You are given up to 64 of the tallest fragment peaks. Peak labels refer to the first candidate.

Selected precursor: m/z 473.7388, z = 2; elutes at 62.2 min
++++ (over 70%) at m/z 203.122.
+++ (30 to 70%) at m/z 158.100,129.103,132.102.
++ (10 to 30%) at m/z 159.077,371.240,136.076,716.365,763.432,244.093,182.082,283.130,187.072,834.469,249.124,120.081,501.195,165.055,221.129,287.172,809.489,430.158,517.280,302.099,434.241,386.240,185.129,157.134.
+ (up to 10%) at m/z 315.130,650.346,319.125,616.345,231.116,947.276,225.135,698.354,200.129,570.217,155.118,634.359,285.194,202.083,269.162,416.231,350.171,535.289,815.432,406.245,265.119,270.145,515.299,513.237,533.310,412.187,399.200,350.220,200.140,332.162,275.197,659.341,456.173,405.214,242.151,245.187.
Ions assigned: 182.082 y1 | 283.130 y2 | 659.341 y5 | 716.365 y6 | 815.432 y7 | 231.116 b2 | 416.231 b4 | 517.280 b5 | 265.119 y2-18 | 412.187 y3-18 | 513.237 y4-18 | 698.354 y6-18 | 350.171 y6-17^2 | 203.122 a2 | 269.162 internal GKT-18 | 285.194 internal VGK | 287.172 internal GKT | 386.240 internal VGKT | 434.241 internal GKTF | 120.081 immonium F | 136.076 immonium Y
Candidate peptides: {"MVGKTFTY": "99%"}
PTMs: none; Chemical formula: C44H67N9O12S; Calculated monoisotopic mass: 945.4630 Da; Explained intensity: 37%; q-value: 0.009; Protein: Lanosterol 14-alpha demethylase (CYP51A1, Q16850); Residues the ladder does not order: none

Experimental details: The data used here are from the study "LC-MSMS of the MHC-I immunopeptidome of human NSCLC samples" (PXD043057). The specimen is from Homo sapiens. The sample: material: lung tumor tissue; clinical group: non-small cell lung carcinoma; extract: MHC class I immunoprecipitation (W6/32), eluted peptides. Enzyme: none (no digestion step). The mass spectrometer used for acquisition was orbitrap.